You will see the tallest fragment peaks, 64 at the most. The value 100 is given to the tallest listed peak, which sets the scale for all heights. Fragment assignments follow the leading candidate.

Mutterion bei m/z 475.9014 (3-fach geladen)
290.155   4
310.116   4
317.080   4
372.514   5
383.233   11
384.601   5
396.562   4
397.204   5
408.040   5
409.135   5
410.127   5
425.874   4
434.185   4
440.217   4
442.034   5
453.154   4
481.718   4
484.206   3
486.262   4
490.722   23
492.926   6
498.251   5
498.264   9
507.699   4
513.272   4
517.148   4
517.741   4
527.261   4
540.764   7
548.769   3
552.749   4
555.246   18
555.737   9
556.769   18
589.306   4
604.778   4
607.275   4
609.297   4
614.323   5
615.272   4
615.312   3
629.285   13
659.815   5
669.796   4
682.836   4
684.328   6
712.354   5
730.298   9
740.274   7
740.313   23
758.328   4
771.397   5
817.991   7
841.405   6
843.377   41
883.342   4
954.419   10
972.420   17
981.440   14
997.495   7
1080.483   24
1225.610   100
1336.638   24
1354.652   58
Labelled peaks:
383.233,y3+
498.264,y4+
556.769,y9++
712.354,y6+
841.405,y7+
997.495,y8+
1225.610,y10+
1336.638,y11-H2O+
1354.652,y11+
Call: AELDREDVDHVK 0.99
Elemental formula: C59H96N18O23
Error: -5.0 ppm
Explained intensity: 37%
Cleavages seen: 8 of 11
Source protein: Cadherin-1 (CDH1, Q6R8F2)
Observed mass: 1424.682 Da
Residues the ladder does not order: D7-V8, H10-K12

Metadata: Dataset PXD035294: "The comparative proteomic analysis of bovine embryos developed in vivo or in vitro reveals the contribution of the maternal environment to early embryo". Material from Bos taurus was analysed. Cleavage enzyme: trypsin. Note that the instrument was timsTOF.